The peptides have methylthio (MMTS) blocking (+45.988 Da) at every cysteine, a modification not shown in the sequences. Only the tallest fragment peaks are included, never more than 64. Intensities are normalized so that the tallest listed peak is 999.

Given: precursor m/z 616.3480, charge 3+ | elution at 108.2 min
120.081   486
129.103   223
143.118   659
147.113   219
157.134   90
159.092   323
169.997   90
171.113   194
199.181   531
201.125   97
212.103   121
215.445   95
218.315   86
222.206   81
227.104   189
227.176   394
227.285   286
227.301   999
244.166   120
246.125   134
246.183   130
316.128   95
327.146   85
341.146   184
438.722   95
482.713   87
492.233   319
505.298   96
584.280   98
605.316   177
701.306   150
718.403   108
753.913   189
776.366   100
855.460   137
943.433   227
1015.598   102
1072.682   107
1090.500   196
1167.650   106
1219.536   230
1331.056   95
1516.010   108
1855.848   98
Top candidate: LLNPELAIQHILPCVK
Estimated probability: 35%
Competing matches: ILNPEIAIQHILPCVK (prob. 30%); ILNPELAIQHILPCVK (prob. 30%)
I/L variants: identical fragment masses.
Measured neutral mass: 1846.022 Da
Assignments, taking the likeliest candidate: 147.113 is y1 +K; 246.183 is y2 +V; 492.233 is y4 +PC; 605.316 is y5 +L; 718.403 is y6 +I; 855.460 is y7 +H; 1167.650 is y10 +AIQ; 753.913 is y13^2 +PEL; 227.176 is b2 +LL; 129.103 is y1-H2O; 199.181 is a2; 341.146 is NPE internal

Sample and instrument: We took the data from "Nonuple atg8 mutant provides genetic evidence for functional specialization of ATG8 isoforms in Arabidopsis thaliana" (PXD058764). Sample organism: Arabidopsis thaliana. Recorded for this sample: strain: Col-0; material: seedlings, 7-day-old; extract: streptavidin pull-down of biotinylated proteins, on-bead trypsin digest. Protease: trypsin. Fragment spectra were generated by HCD and measured on Orbitrap Exploris 480.